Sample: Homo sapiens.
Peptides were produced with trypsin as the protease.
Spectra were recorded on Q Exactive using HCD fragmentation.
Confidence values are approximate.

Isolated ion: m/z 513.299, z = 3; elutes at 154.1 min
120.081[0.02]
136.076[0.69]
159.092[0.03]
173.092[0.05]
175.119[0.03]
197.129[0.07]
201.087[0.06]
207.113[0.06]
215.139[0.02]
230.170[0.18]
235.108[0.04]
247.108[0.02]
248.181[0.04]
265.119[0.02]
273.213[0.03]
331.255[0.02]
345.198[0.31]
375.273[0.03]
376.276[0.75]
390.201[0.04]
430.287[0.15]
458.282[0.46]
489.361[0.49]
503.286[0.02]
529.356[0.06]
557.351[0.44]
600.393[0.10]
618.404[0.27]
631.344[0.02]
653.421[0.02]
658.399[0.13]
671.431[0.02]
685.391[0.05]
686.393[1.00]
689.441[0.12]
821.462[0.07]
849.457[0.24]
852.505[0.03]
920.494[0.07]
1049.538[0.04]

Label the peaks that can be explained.
376.276: y1 +K(+229.16) | 489.361: y2 +L | 618.404: y3 +E | 689.441: y4 +A | 852.505: y5 +Y | 345.198: b1 +(+229.16)-D | 458.282: b2 +I | 557.351: b3 +V | 686.393: b4 +E | 849.457: b5 +Y | 920.494: b6 +A | 1049.538: b7 +E | 600.393: y3-H2O | 671.431: y4-H2O | 430.287: a2 | 529.356: a3 | 658.399: a4 | 821.462: a5 | 173.092: int(AE-CO) | 201.087: int(AE) | 207.113: int(YA-CO) | 235.108: int(YA) | 136.076: imm. Y | 230.170: cleaved tag

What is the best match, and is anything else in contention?
(+229.16)-DIVEYAELK(+229.16) 99%

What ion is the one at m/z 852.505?
The signal at m/z 852.505 corresponds to y5, namely the last 5 residues (YAELK), charge 1+.

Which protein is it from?
Cytoplasmic FMR1-interacting protein 1 (CYFIP1, Q7L576), residues 982 to 990.

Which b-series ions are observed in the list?
b1, b2, b3, b4, b5, b6 and b7.